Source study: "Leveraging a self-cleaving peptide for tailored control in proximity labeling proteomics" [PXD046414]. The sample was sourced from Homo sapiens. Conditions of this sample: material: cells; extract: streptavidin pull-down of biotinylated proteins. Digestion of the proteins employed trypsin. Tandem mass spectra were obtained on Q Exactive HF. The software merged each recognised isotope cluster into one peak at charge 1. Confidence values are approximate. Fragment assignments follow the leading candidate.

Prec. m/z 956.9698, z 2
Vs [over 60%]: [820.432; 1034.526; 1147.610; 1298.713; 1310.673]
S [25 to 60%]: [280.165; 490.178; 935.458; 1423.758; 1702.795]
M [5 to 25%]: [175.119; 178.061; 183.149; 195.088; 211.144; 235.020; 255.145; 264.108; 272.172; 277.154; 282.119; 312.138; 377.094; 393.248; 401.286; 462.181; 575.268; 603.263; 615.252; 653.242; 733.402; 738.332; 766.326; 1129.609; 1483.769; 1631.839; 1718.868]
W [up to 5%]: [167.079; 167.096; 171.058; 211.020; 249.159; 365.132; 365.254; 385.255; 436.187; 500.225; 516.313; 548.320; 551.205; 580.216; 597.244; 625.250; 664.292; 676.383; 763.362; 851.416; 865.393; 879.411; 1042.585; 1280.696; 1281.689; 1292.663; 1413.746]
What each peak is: nothing assigned
Putative peptide: none found
Measured neutral mass: 1911.925 Da